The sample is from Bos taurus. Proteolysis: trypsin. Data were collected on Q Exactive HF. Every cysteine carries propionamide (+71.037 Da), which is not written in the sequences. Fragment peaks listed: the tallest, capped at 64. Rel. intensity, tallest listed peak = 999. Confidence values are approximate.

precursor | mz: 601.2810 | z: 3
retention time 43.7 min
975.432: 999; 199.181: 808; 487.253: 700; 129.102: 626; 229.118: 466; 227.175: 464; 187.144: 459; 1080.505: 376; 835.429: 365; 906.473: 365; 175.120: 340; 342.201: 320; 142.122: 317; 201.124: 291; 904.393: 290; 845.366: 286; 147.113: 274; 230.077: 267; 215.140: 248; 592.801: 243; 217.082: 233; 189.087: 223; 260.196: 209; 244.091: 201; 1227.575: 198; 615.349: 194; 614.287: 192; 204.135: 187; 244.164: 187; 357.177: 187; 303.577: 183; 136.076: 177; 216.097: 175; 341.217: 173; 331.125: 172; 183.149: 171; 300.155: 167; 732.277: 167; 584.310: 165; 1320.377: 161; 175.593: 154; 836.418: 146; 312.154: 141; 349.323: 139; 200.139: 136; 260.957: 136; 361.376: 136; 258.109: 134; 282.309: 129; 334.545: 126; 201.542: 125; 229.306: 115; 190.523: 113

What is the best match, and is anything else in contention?
1. ITDNMFCAGYKPGEGK | 99%

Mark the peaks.
- y1-H2O, 129.102
- imm. Y, 136.076
- y1, 147.113
- a2, 187.144
- y2, 204.135
- b2, 215.140
- internal-GEG, 244.091
- b3-H2O, 312.154
- internal-TDN, 331.125
- y5, 487.253
- y11++, 614.287
- y6, 615.349
- y8, 835.429
- y9, 906.473
- y10, 1080.505
- y11, 1227.575

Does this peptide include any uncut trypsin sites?
Missed sites: 0.

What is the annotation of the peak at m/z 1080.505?
The peak at m/z 1080.505 is y10: the last 10 residues (CAGYKPGEGK), charge 1+.

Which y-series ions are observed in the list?
y1, y2, y5, y6, y8, y9, y10 and y11.

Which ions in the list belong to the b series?
b2.